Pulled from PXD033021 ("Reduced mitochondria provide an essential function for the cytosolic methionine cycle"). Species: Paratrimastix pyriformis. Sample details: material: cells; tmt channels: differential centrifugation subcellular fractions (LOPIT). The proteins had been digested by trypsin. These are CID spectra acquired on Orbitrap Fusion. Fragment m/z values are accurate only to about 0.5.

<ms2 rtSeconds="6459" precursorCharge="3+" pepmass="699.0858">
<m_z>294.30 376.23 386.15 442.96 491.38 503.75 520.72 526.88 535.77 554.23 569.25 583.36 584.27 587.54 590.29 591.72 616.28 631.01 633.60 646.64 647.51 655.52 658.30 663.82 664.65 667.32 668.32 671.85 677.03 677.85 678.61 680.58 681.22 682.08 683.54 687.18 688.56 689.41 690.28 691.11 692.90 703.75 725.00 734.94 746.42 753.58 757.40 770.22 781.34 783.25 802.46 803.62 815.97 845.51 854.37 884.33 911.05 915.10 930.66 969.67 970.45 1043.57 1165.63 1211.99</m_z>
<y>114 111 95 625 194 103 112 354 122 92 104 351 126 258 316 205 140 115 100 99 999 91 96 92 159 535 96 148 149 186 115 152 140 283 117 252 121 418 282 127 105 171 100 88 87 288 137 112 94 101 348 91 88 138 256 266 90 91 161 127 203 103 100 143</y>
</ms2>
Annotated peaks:
386.15	y4
590.29	y6
689.41	y7
802.46	y8
930.66	y9
1043.57	y10
587.54	b1
294.30	b1++
491.38	b5++
526.88	b6++
1165.63	b7
583.36	b7++
647.51	b8++
753.58	b10++
442.96	b4++ or y5
803.62	y8 isotope
What it could be:
  [TMT6plex]-K[TMT6plex]PAEPALQIVFGPGGR: very high
Calculated monoisotopic mass: 2094.2355 Da
Precursor error: +0.0 ppm
Share of listed intensity explained: 41%
Backbone bonds with an ion: 8 of 15
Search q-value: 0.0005
From protein: Uncharacterized protein (PAPYR_5420, A0ABQ8UKE0)
Order not fixed by the main ion series: P2-P5, F11-G12, P13-R16